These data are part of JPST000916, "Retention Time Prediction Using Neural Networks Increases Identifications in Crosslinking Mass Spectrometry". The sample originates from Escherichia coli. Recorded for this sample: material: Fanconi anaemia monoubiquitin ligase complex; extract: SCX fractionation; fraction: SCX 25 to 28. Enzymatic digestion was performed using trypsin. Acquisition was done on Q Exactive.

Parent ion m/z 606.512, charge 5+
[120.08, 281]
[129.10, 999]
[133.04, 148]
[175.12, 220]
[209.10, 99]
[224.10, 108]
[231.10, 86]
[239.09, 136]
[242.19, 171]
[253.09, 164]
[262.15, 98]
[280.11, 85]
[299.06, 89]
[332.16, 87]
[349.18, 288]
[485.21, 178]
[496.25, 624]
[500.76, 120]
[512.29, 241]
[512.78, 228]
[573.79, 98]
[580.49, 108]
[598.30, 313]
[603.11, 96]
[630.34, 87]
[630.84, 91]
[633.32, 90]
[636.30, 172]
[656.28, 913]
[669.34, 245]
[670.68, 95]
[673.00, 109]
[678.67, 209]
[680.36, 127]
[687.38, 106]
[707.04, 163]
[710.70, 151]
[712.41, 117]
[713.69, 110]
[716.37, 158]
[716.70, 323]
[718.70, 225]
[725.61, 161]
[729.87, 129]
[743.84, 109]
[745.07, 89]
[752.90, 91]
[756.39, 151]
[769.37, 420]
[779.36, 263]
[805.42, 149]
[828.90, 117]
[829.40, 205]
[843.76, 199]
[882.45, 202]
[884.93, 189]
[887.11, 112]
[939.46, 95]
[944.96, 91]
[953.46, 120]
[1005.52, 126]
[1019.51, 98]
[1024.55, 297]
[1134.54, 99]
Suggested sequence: IKEEDFIDRLLVANTHDHILC(cam)FSSR
Match confidence: confident
PTMs: carbamidomethylation on C21; Calculated monoisotopic mass: 3027.5236 Da; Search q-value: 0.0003; Stretches of unproven order: I1-K2, N14-T15
Fragment annotation: 120.08 (imm. F), 133.04 (imm. C(cam)), 175.12 (y(1)), 242.19 (b(2)), 253.09 (internal HD), 262.15 (y(2)), 332.16 (y(3)-NH3), 349.18 (y(3)), 496.25 (y(4)), 573.79 (b(9)(2+)), 603.11 (prec-NH3(5+)), 630.34 (b(10)(2+)), 630.84 (b(10)(2+) M+1), 636.30 (y(10)(2+)), 656.28 (y(5)), 670.68 (b(17)(3+)), 680.36 (y(17)(3+)), 716.37 (b(18)(3+)), 716.70 (b(18)(3+) M+1), 718.70 (y(18)(3+)), 743.84 (y(12)(2+)), 756.39 (y(19)(3+)), 769.37 (y(6)), 779.36 (y(13)(2+)), 805.42 (y(20)(3+)), 828.90 (y(14)(2+)), 829.40 (y(14)(2+) M+1), 843.76 (y(21)(3+)), 882.45 (y(7)), 1005.52 (b(17)(2+)), 1019.51 (y(8)), 1134.54 (y(9))